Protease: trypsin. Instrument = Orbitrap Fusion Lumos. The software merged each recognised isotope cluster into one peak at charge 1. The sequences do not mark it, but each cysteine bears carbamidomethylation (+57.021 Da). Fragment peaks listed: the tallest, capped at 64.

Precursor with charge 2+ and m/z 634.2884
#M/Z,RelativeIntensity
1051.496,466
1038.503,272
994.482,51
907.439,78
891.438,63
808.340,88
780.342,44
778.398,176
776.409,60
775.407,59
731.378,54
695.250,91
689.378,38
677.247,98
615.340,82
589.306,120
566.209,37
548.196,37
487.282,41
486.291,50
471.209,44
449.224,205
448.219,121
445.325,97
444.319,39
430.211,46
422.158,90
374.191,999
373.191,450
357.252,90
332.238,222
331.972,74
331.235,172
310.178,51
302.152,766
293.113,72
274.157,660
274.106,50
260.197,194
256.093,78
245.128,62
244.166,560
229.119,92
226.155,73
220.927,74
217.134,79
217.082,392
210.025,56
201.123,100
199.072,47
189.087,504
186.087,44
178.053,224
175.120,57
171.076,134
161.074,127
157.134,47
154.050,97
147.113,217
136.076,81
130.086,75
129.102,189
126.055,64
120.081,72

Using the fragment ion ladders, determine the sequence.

From precursor m/z 634.2884 and charge 2+, the neutral mass comes to 1266.562 Da.

y series | from C-terminus | start H2O + H+ (19.018):
y1 147.113: +128.095 = K
y2 244.166: +97.053 = P
y3 357.252: +113.086 = L/I
y4 486.291: +129.039 = E
y5 615.340: +129.049 = E
y6 778.398: +163.058 = Y
y7 907.439: +129.041 = E
y8 994.482: +87.043 = S
y9 1051.496: +57.014 = G
From the end of the y ladder to the whole peptide (MH+): 216.07 = possibly D + T, or E + S

b ions, from the N-terminus, starting at a proton (1.007):
b2 217.082: +216.075 = possibly D + T, or E + S
b3 274.106: +57.024 = G

Reading, N- to C-terminus: [216.075 Da]GSEYEELPK (unresolved stretches are given as masses). Any L could be I.

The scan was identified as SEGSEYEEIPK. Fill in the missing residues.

Gap 216.075 -> SE (216.075)
The peptide's calculated mass is 1266.562 Da.

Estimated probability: 99%
Annotated peaks: 129.102 y1-H2O, 130.086 y1-NH3, 136.076 immonium Y, 147.113 y1, 189.087 a2, 199.072 b2-H2O, 217.082 b2, 226.155 y2-H2O, 244.166 y2, 256.093 b3-H2O, 274.106 b3, 357.252 y3, 422.158 int. EYE, 486.291 y4, 615.340 y5, 778.398 y6, 907.439 y7, 994.482 y8, 1051.496 y9